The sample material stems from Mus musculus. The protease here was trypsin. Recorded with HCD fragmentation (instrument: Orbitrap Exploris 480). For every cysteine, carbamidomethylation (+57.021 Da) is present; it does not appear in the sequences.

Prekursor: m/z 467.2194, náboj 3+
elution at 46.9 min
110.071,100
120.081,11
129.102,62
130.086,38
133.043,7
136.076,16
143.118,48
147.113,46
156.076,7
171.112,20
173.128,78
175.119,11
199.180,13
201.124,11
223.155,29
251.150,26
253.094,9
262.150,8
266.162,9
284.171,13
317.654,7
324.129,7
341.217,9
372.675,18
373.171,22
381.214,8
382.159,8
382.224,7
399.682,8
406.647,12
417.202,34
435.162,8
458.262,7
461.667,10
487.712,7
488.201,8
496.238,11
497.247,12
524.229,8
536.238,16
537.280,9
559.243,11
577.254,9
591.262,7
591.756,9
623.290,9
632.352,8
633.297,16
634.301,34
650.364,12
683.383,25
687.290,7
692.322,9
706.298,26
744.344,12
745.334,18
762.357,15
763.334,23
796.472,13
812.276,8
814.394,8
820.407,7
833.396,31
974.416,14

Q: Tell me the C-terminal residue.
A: Lysine, symbol K.

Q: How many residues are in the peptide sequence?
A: 11 residues long.

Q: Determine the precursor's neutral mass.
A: The m/z less the proton mass (1.00728), all multiplied by 3, is 1398.636 Da.

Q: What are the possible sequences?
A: SLQPCECHQIK
Assignment confidence: 99%

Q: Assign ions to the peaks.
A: 110.071 -> imm. H, 129.102 -> y1-18, 130.086 -> y1-17, 133.043 -> imm. C(cam), 147.113 -> y1, 173.128 -> a2, 201.124 -> b2, 487.712 -> y7^2, 536.238 -> y8^2, 591.262 -> y9-18^2, 591.756 -> y9-17^2, 812.276 -> int PCECHQ, 814.394 -> y6, 974.416 -> y7

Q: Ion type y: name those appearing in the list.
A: y1, y6, y7 and y8.

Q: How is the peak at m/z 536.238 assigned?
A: m/z 536.238: y8^2, the last 8 residues (PCECHQIK), charge 2+.

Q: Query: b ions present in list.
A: b2.